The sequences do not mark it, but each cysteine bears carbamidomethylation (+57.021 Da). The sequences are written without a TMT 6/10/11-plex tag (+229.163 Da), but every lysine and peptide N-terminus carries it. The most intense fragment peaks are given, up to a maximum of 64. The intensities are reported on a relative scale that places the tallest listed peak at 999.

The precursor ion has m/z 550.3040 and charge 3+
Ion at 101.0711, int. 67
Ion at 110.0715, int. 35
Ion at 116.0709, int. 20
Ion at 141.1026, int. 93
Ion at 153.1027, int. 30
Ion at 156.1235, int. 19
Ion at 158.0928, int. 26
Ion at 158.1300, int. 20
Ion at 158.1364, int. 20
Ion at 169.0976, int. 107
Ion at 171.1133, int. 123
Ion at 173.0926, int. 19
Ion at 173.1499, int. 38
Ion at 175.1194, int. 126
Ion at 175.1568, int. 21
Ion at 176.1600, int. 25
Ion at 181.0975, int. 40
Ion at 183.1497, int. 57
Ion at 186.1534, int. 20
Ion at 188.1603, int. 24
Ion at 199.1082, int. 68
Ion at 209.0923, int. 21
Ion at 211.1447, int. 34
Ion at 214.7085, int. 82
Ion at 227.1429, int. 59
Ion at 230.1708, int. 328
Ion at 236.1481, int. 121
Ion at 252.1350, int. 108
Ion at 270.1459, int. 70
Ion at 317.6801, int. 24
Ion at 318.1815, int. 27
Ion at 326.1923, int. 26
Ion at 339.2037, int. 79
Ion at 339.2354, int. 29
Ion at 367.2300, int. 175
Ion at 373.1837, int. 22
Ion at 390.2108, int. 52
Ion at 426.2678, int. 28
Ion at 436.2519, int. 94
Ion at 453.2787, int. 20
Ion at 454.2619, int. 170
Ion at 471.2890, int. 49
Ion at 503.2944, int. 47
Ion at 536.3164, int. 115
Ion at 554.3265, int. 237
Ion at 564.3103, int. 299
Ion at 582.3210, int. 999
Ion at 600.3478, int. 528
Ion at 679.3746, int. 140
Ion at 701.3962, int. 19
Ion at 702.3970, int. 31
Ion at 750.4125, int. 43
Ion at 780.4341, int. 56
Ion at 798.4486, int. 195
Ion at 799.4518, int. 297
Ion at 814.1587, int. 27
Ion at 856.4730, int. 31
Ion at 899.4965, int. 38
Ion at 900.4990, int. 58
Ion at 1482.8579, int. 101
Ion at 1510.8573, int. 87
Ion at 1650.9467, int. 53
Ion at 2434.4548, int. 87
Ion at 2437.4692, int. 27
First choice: HSQPATPTPLQSR
Confidence in the match: firm, 99%
Modified residues: only the fixed ones
Mass error: +0.4 ppm
Share of listed intensity explained: 74%
Backbone bonds with an ion: 11 of 12
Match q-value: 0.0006
From protein: PDZ and LIM domain protein 7 (PDLIM7, Q9NR12)
Protein positions: 246-258
Observed mass: 1647.890 Da
Stretches of unproven order: Q11-S12
Fragment annotation:
Ion at 101.0711, int. 67 "immonium Q"
Ion at 110.0715, int. 35 "immonium H"
Ion at 116.0709, int. 20 "unknown"
Ion at 141.1026, int. 93 "internal PA-CO"
Ion at 153.1027, int. 30 "unknown"
Ion at 156.1235, int. 19 "unknown"
Ion at 158.0928, int. 26 "y1-NH3"
Ion at 158.1300, int. 20 "unknown"
Ion at 158.1364, int. 20 "unknown"
Ion at 169.0976, int. 107 "internal PA"
Ion at 171.1133, int. 123 "internal TP-CO"
Ion at 173.0926, int. 19 "internal AT"
Ion at 173.1499, int. 38 "unknown"
Ion at 175.1194, int. 126 "y1"
Ion at 175.1568, int. 21 "unknown"
Ion at 176.1600, int. 25 "unknown"
Ion at 181.0975, int. 40 "internal TP-H2O"
Ion at 183.1497, int. 57 "internal PL-CO"
Ion at 186.1534, int. 20 "unknown"
Ion at 188.1603, int. 24 "unknown"
Ion at 199.1082, int. 68 "internal TP"
Ion at 209.0923, int. 21 "unknown"
Ion at 211.1447, int. 34 "internal PL"
Ion at 214.7085, int. 82 "unknown"
Ion at 227.1429, int. 59 "unknown"
Ion at 230.1708, int. 328 "intact tag"
Ion at 236.1481, int. 121 "unknown"
Ion at 252.1350, int. 108 "internal PAT-H2O"
Ion at 270.1459, int. 70 "internal PAT"
Ion at 317.6801, int. 24 "unknown"
Ion at 318.1815, int. 27 "unknown"
Ion at 326.1923, int. 26 "unknown"
Ion at 339.2037, int. 79 "internal PLQ"
Ion at 339.2354, int. 29 "a1"
Ion at 367.2300, int. 175 "b1"
Ion at 373.1837, int. 22 "y3-NH3"
Ion at 390.2108, int. 52 "y3"
Ion at 426.2678, int. 28 "a2"
Ion at 436.2519, int. 94 "b2-H2O"
Ion at 453.2787, int. 20 "unknown"
Ion at 454.2619, int. 170 "b2"
Ion at 471.2890, int. 49 "unknown"
Ion at 503.2944, int. 47 "y4"
Ion at 536.3164, int. 115 "unknown"
Ion at 554.3265, int. 237 "a3"
Ion at 564.3103, int. 299 "b3-H2O"
Ion at 582.3210, int. 999 "b3"
Ion at 600.3478, int. 528 "y5"
Ion at 679.3746, int. 140 "b4"
Ion at 701.3962, int. 19 "y6"
Ion at 702.3970, int. 31 "unknown"
Ion at 750.4125, int. 43 "b5"
Ion at 780.4341, int. 56 "y7-H2O"
Ion at 798.4486, int. 195 "y7"
Ion at 799.4518, int. 297 "unknown"
Ion at 814.1587, int. 27 "unknown"
Ion at 856.4730, int. 31 "unknown"
Ion at 899.4965, int. 38 "y8"
Ion at 900.4990, int. 58 "unknown"
Ion at 1482.8579, int. 101 "unknown"
Ion at 1510.8573, int. 87 "unknown"
Ion at 1650.9467, int. 53 "unknown"
Ion at 2434.4548, int. 87 "unknown"
Ion at 2437.4692, int. 27 "unknown"

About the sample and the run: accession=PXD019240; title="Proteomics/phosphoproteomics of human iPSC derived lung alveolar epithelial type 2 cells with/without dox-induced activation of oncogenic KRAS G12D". Origin (species): Homo sapiens. Sample conditions: strain: iPSC line with NKX2-1 GFP and SFTPC tdTomato reporters; material: iPSC-derived alveolar epithelial type 2 cells; genotype: doxycycline-inducible KRAS G12D in AAVS1; extract: whole proteome; tmt mix: doxycycline vs vehicle. Digest: trypsin. Analysis was carried out on Q Exactive HF-X. Where isotope peaks gave a fragment's charge, it was converted to its singly charged m/z.